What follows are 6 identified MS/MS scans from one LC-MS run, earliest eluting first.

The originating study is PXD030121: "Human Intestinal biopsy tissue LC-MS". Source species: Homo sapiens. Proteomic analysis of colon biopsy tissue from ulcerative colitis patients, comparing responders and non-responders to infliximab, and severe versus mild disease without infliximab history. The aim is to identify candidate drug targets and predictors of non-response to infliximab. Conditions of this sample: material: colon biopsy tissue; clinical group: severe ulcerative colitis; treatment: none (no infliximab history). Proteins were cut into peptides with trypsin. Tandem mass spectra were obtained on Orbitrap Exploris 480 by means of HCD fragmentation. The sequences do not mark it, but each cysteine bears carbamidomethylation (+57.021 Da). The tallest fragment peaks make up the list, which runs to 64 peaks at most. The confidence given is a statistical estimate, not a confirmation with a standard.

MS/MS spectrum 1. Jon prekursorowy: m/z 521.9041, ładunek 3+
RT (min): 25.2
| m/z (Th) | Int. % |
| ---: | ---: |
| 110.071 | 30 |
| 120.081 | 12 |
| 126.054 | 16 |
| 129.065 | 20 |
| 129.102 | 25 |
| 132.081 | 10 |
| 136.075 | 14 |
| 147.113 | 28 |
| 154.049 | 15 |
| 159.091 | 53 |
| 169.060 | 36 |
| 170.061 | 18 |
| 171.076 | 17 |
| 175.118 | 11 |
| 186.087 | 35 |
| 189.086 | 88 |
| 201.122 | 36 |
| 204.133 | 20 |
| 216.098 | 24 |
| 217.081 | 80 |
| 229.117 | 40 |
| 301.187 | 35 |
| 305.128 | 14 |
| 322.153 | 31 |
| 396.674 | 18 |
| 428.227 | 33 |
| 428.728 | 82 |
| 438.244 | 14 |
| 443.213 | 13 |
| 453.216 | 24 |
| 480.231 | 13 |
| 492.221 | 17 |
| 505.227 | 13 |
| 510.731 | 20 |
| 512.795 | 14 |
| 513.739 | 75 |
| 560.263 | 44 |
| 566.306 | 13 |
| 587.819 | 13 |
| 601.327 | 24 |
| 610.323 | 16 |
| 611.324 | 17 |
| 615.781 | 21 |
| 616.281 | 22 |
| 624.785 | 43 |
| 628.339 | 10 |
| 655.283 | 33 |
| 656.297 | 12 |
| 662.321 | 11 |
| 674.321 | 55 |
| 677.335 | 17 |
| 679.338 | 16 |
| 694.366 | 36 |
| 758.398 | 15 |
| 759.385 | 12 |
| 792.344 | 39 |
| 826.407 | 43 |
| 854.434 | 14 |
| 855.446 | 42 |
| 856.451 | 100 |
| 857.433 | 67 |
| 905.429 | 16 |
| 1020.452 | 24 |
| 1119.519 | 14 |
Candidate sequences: {"SEVEVDIHYCQGK": 0.99}
Protein: von Willebrand factor (VWF, P04275)
Matched peaks: 110.071 (imm(H)), 129.102 (y1-H2O+), 136.075 (imm(Y)), 147.113 (y1+), 189.086 (a2+), 204.133 (y2+), 217.081 (b2+), 396.674 (y6++), 443.213 (internal-VEVD), 453.216 (y7++), 492.221 (y4+), 510.731 (y8++), 560.263 (y9++), 615.781 (y10-H2O++), 616.281 (y10-H2O++ iso1), 624.785 (y10++), 655.283 (y5+), 674.321 (y11++), 792.344 (y6+), 905.429 (y7+), 1020.452 (y8+), 1119.519 (y9+)

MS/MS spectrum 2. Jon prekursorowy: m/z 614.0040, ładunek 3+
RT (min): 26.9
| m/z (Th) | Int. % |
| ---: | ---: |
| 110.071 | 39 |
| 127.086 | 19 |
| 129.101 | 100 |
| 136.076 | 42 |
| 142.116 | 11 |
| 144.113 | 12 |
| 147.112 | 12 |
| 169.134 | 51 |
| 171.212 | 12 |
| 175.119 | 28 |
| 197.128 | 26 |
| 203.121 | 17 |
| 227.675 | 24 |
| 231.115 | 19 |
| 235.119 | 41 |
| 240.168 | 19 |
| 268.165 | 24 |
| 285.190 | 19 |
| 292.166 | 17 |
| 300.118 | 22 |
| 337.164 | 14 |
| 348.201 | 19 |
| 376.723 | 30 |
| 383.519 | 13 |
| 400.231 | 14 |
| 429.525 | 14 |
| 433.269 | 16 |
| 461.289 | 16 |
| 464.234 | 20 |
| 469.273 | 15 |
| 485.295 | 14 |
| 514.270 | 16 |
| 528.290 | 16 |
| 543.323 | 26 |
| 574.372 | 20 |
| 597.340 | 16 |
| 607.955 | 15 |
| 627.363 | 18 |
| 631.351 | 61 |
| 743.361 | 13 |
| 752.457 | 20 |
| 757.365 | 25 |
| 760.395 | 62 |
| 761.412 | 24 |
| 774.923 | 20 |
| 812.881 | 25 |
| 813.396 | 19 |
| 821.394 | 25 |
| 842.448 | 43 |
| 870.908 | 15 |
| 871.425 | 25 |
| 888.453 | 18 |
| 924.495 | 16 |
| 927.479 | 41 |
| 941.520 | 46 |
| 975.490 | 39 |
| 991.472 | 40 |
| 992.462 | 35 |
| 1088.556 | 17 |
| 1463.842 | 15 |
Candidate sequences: {"YKPHILLSQENTQIR": 0.99}
Protein: Suppressor of IKBKE 1 (SIKE1, Q9BRV8)
Matched peaks: 110.071 (imm(H)), 136.076 (imm(Y)), 175.119 (y1+), 292.166 (b2+), 348.201 (internal-PHI), 376.723 (b6++), 433.269 (b7++), 461.289 (internal-PHIL), 574.372 (internal-PHILL), 631.351 (y5+), 743.361 (y6-NH3+), 752.457 (b6+), 760.395 (y6+), 774.923 (y13++), 871.425 (y7-NH3+), 888.453 (y7+), 975.490 (y8+), 1088.556 (y9+)

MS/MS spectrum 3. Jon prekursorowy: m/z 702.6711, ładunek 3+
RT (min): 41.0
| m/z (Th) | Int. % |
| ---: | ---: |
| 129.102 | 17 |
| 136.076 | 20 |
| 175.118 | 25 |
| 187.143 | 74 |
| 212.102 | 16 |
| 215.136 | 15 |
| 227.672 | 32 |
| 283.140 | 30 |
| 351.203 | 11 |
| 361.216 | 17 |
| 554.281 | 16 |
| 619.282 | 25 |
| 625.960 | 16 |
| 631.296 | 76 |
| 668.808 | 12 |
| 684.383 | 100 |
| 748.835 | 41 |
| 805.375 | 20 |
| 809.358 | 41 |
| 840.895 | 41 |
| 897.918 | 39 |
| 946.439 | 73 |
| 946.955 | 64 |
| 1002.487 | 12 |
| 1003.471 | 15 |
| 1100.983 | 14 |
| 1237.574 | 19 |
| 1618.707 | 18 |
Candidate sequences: {"TLPNAICVGAGDKPMNEYR": 0.99}
Protein: Dedicator of cytokinesis protein 2 (DOCK2, Q92608)
Matched peaks: 136.076 (imm(Y)), 175.118 (y1+), 187.143 (a2+), 212.102 (internal-PN), 215.136 (b2+), 283.140 (internal-PNA), 619.282 (y11++), 631.296 (y17+++), 668.808 (y12++), 748.835 (y13++), 805.375 (y14++), 809.358 (y6+), 840.895 (y15++), 897.918 (y16++), 946.439 (y17++), 1237.574 (y11+)

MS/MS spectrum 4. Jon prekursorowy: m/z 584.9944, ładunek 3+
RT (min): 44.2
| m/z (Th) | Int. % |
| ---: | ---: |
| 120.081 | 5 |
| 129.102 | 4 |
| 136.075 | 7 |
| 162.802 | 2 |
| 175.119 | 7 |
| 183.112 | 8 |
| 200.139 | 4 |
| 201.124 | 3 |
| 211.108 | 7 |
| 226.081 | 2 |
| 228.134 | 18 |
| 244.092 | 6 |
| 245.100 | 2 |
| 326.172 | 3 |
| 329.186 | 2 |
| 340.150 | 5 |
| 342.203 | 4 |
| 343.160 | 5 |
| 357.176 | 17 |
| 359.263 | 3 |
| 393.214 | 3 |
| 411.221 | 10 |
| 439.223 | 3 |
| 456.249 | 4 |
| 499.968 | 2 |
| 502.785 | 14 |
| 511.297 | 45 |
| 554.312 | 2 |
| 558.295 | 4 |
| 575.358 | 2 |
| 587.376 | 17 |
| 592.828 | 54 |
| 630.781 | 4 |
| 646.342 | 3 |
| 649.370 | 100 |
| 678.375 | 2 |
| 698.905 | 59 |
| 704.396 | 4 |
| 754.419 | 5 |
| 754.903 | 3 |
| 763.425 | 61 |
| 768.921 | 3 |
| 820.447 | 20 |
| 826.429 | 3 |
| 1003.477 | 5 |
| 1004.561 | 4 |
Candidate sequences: {"LNEVLYPPLRPSQAR": 0.99}
Protein: 1-phosphatidylinositol 4,5-bisphosphate phosphodiesterase beta-3 (PLCB3, Q01970)
Matched peaks: 136.075 (imm(Y)), 175.119 (y1+), 200.139 (a2+), 211.108 (b2-NH3+), 226.081 (internal-NE-H2O), 228.134 (b2+), 244.092 (internal-NE), 340.150 (b3-NH3+), 342.203 (internal-EVL), 343.160 (internal-NEV), 357.176 (b3+), 456.249 (b4+), 502.785 (y9-NH3++), 511.297 (y9++), 558.295 (y5+), 592.828 (y10++), 649.370 (y11++), 698.905 (y12++), 754.419 (b13++), 763.425 (y13++), 820.447 (y14++), 1004.561 (y9-NH3+)

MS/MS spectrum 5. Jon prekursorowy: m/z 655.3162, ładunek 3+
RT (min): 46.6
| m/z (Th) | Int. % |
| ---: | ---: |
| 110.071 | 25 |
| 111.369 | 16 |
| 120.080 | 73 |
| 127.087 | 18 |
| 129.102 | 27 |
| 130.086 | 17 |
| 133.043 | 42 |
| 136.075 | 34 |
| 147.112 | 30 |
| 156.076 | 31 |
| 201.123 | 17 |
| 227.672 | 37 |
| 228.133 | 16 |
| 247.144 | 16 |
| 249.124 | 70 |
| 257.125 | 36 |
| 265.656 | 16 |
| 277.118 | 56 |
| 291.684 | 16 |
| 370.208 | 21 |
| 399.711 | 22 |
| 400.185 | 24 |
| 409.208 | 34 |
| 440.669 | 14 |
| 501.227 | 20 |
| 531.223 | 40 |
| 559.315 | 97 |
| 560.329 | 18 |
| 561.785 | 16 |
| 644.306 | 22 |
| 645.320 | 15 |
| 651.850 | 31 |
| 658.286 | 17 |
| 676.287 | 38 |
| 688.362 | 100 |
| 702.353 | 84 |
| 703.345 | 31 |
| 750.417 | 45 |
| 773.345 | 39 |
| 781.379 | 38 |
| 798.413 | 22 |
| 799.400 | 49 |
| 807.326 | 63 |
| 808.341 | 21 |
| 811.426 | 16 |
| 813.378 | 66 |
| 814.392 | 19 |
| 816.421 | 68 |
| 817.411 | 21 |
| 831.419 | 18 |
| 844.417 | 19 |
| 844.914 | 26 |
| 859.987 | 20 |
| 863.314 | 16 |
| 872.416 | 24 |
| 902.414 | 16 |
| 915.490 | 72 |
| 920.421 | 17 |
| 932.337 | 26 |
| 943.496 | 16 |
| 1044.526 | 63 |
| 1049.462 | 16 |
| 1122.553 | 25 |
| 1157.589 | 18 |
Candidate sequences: {"FEPSSQMIEVQEGQNLK": 0.99}
Matched peaks: 120.080 (imm(F)), 129.102 (y1-H2O+), 130.086 (y1-NH3+), 147.112 (y1+), 228.133 (internal-VQ), 249.124 (a2+), 277.118 (b2+), 399.711 (y7-H2O++), 400.185 (internal-PSSQ), 531.223 (internal-PSSQM), 559.315 (y5+), 644.306 (internal-PSSQMI), 658.286 (b6-H2O+), 676.287 (b6+), 688.362 (y6+), 798.413 (y7-H2O+), 799.400 (y7-NH3+), 807.326 (b7+), 816.421 (y7+), 844.417 (y15++), 844.914 (y15++ iso1), 902.414 (b8-H2O+), 915.490 (y8+), 920.421 (b8+), 1044.526 (y9+), 1049.462 (b9+)

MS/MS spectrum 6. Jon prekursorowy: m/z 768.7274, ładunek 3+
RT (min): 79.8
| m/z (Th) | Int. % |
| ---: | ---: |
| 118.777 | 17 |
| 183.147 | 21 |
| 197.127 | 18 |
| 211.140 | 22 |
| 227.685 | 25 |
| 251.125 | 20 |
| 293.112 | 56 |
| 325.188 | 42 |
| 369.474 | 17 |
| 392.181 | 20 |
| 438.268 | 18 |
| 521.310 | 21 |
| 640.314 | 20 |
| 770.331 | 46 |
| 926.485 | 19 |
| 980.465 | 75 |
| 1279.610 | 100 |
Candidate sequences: {"YEVPVPLNIPTTPISTYEDR": 0.90}
Protein: Sucrase-isomaltase, intestinal (SI, P14410)
Matched peaks: 197.127 (internal-VP), 293.112 (b2+), 325.188 (internal-PLN), 392.181 (b3+), 438.268 (internal-PLNI), 521.310 (internal-PVPLN), 640.314 (y11++), 770.331 (y6+), 980.465 (y8+), 1279.610 (y11+)